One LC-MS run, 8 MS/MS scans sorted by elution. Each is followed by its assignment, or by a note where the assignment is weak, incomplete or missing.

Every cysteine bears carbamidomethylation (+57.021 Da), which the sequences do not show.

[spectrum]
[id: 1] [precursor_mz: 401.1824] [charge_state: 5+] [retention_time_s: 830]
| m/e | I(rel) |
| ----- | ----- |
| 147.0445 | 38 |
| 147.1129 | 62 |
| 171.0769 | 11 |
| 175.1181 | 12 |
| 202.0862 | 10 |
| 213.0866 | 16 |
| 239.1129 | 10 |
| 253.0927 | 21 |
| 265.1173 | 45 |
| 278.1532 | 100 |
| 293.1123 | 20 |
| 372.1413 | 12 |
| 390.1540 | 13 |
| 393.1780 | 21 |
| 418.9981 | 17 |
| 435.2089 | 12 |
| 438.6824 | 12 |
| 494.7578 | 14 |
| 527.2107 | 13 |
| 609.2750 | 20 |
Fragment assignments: 147.11 = y1 +K, 278.15 = y2 +M, 393.18 = y3 +D, 293.11 = b2 +YE, 265.12 = a2, 213.09 = internal PD, 253.09 = internal DH, 390.15 = internal DHH, 527.21 = internal DHHH
Putative peptide: YEQSPDHHHDHLIDMK (confidence 0.90)
Precursor mass error: -2.1 ppm; Explained intensity: 65%; Cleavages seen: 4 of 15

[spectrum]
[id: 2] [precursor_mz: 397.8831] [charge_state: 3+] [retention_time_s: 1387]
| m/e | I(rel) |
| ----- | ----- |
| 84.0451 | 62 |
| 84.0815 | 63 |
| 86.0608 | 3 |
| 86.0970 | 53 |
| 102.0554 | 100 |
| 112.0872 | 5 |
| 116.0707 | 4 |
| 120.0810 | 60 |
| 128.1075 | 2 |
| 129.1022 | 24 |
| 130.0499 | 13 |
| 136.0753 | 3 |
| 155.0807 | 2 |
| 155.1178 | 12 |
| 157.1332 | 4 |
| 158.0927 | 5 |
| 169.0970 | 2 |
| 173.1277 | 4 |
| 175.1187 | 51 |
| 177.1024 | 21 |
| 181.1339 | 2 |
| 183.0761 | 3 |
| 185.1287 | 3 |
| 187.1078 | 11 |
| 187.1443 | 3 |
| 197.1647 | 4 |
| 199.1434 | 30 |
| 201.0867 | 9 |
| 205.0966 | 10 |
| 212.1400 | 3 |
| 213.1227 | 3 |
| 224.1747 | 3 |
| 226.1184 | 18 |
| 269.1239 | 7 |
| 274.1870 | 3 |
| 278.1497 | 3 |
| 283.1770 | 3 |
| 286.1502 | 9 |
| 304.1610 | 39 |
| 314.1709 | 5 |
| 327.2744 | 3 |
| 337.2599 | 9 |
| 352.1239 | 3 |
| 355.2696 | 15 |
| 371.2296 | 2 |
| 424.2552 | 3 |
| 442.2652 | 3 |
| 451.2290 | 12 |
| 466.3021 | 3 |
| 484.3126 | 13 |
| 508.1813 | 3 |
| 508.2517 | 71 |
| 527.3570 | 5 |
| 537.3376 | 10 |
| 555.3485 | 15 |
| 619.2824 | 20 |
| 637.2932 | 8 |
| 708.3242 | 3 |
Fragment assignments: 175.12 = y1 +R, 304.16 = y2 +E, 451.23 = y3 +F, 226.12 = y3 2+, 508.25 = y4 +G, 637.29 = y5 +E, 708.32 = y6 +A, 355.27 = b3 +KLI, 484.31 = b4 +E, 555.35 = b5 +A, 158.09 = y1-NH3, 286.15 = y2-H2O, 619.28 = y5-H2O, 224.17 = b2-H2O, 337.26 = b3-H2O, 466.30 = b4-H2O, 537.34 = b5-H2O, 327.27 = a3, 527.36 = a5, 177.10 = internal GF-CO, 183.08 = internal EA-H2O, 201.09 = internal EA, 205.10 = internal GF, 314.17 = internal IEA, 84.05 = E-H2O immonium, 84.08 = K-NH3 immonium, 86.10 = L/I immonium, 102.06 = E immonium, 112.09 = R-NH3 immonium, 120.08 = F immonium
Putative peptide: KLIEAEGFER (confidence 0.99)
Precursor mass error: -1.7 ppm; Explained intensity: 81%; Cleavages seen: 7 of 9

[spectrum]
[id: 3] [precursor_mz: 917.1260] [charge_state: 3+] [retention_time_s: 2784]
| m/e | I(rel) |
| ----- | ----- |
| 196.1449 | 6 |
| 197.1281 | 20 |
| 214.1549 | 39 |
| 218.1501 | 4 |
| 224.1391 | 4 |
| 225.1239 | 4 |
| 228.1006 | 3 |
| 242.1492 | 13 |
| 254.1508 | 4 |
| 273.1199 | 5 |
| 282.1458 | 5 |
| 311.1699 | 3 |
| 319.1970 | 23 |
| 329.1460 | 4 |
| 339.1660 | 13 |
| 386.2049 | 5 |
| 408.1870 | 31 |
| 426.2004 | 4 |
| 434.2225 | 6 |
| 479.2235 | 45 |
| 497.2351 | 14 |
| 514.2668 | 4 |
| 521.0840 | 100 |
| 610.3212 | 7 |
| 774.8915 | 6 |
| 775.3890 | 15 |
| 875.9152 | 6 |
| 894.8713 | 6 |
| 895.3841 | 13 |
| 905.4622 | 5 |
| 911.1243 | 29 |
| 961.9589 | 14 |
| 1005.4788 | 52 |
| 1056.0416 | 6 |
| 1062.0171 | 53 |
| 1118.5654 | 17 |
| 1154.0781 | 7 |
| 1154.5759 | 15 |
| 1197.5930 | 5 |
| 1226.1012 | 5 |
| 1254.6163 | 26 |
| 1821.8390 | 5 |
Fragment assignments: 218.15 = y2 +AK, 319.20 = y3 +T, 434.22 = y4 +D, 774.89 = y14 2+, 875.92 = y16 2+ +SD, 961.96 = y18 2+ +TA, 1005.48 = y19 2+ +S, 1062.02 = y20 2+ +I, 1118.57 = y21 2+ +I, 1154.08 = y22 2+ +A, 1197.59 = y23 2+ +S, 1226.10 = y24 2+ +G, 1254.62 = y25 2+ +G, 242.15 = b2 +QL, 514.27 = b6, 224.14 = b2-H2O, 225.12 = b2-NH3, 282.15 = b3-NH3, 339.17 = b4-NH3, 426.20 = b5-NH3, 497.24 = b6-NH3, 610.32 = b7-NH3, 214.15 = a2, 911.12 = precursor-H2O 3+, 273.12 = internal GGSA, 1154.58 = y22 2+ M+1
Putative peptide: QLGGSAIISTASDMQLGRGETIEDTAK (confidence 0.99)
Precursor mass error: -1.4 ppm; Explained intensity: 59%; Cleavages seen: 13 of 26

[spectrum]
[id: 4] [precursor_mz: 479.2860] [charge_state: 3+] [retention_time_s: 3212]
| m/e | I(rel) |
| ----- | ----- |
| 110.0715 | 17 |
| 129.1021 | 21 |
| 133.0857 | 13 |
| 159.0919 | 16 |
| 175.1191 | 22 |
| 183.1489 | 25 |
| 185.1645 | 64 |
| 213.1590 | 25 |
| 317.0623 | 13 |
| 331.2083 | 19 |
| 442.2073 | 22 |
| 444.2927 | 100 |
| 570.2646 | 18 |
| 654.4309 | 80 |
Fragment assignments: 175.12 = y1 +R, 331.21 = y3 +VG, 444.29 = y4 +I, 654.43 = y6 +PI, 213.16 = b2 +LV, 185.16 = a2, 442.21 = internal PGWT, 570.26 = internal PGWTQ, 159.09 = W immonium
Putative peptide: LVPGWTQPIIVGR (confidence 0.90)
Precursor mass error: +1.0 ppm; Explained intensity: 80%; Cleavages seen: 5 of 12

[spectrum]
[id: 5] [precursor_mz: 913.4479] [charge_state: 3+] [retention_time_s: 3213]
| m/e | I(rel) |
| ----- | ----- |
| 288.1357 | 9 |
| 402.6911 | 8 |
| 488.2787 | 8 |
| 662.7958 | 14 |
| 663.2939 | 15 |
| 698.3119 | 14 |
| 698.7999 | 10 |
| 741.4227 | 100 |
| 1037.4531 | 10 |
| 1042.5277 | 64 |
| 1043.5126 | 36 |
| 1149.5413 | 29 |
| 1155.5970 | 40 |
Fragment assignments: 488.28 = y4, 741.42 = y7 +PGV, 1042.53 = y10 +GED, 1155.60 = y11 +L, 1037.45 = b10, 662.80 = b13-H2O 2+, 663.29 = b13-NH3 2+, 698.31 = b14-H2O 2+, 698.80 = b14-NH3 2+
Putative peptide: DGNSKEAATYFGTAAVLGEDPGVIAER (confidence 0.60)

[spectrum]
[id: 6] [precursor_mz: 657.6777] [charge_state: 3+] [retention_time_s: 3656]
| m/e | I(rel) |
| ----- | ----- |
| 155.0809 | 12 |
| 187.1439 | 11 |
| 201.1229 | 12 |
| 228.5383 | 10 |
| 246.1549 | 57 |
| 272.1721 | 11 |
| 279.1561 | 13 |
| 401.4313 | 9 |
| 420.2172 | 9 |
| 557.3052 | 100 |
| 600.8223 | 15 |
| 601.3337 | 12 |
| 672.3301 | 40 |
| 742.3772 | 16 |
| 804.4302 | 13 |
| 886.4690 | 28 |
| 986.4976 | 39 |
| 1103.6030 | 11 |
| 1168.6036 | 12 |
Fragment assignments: 246.15 = y2 +AR, 557.31 = y5 +PVD, 279.16 = y5 2+, 672.33 = y6 +D, 886.47 = y8 +TI, 742.38 = b6, 420.22 = b7 2+ +P, 986.50 = b8 +F, 1168.60 = b10-H2O, 201.12 = internal VT
Putative peptide: EDLRDLPFVTIDPVDAR (confidence 0.90)
Precursor mass error: +0.2 ppm; Explained intensity: 76%; Cleavages seen: 7 of 16

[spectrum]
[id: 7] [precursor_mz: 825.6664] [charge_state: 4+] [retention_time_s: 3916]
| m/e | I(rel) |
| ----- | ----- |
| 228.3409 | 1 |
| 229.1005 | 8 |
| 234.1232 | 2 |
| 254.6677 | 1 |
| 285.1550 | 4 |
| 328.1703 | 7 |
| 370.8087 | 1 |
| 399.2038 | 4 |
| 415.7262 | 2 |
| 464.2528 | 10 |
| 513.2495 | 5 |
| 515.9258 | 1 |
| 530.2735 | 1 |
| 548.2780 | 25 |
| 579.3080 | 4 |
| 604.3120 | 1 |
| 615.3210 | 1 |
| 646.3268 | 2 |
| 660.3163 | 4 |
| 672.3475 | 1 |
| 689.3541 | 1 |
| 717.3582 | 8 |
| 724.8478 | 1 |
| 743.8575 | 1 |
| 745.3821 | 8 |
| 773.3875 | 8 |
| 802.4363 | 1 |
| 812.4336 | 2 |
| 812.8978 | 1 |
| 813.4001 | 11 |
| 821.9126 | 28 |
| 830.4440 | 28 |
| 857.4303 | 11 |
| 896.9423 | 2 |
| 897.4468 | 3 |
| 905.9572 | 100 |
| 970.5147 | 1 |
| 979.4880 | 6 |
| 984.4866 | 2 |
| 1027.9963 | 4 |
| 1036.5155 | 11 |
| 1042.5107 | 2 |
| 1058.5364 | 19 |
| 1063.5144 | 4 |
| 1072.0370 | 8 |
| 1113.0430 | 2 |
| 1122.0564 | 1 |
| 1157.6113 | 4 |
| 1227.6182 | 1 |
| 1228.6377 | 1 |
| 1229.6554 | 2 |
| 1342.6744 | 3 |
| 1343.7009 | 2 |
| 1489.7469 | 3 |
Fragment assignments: 773.39 = y13 2+, 515.93 = y13 3+, 821.91 = y14 2+ +P, 548.28 = y14 3+, 857.43 = y15 2+ +A, 905.96 = y16 2+ +P, 604.31 = y16 3+, 979.49 = y17 2+ +F, 1036.52 = y18 2+ +N, 1072.04 = y19 2+ +A, 646.33 = b6, 717.36 = b7 +A, 830.44 = b8 +L, 415.73 = b8 2+, 464.25 = b9 2+ +P, 1058.54 = b10 +M, 1157.61 = b11 +V, 579.31 = b11 2+, 1228.64 = b12 +A, 1342.67 = b13 +N, 1489.75 = b14 +F, 745.38 = b14 2+, 1042.51 = b29 3+, 812.90 = y14-H2O 2+, 813.40 = y14-NH3 2+, 896.94 = y16-H2O 2+, 897.45 = y16-NH3 2+, 1028.00 = y18-NH3 2+, 1063.51 = y19-NH3 2+, 1113.04 = y20-NH3 2+, 812.43 = b8-H2O, 229.10 = internal PM, 285.16 = internal VAN, 328.17 = internal PMV, 399.20 = internal PMVA, 513.25 = internal PMVAN, 660.32 = internal PMVANF
Putative peptide: KGMDTLALPMVANFPAPPTEEASTAIWRER (confidence 0.90)
Precursor mass error: -3.4 ppm; Explained intensity: 94%; Cleavages seen: 13 of 29

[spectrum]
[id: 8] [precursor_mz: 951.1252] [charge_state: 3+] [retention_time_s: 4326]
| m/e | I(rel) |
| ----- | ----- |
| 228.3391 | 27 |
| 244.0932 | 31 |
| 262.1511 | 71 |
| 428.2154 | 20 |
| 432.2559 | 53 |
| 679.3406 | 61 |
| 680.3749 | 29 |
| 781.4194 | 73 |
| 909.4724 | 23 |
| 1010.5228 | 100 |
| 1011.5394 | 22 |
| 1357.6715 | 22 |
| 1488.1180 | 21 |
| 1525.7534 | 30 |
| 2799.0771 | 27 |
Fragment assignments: 262.15 = y2 +SR, 432.26 = y4 +GI, 680.37 = y6 +TF, 781.42 = y7 +T, 909.47 = y8 +Q, 1010.52 = y9 +T, 244.09 = b3 +AGD, 428.22 = b5 +LA
Putative peptide: AGDLAANAEFFSFGTNDLTQTTFGISR (confidence 0.90)
Precursor mass error: +2.7 ppm; Explained intensity: 66%; Cleavages seen: 8 of 26

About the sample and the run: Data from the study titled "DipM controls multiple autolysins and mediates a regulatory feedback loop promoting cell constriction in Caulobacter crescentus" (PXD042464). Origin (species): Caulobacter vibrioides. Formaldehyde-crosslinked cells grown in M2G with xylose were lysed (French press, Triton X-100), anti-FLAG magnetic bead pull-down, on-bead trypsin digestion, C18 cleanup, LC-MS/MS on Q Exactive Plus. Sample details: strain: NA1000 derivative; material: cells; extract: anti-FLAG co-immunoprecipitation after formaldehyde crosslinking. Protein cleavage by trypsin. Which instrument and fragmentation? Q Exactive Plus and HCD.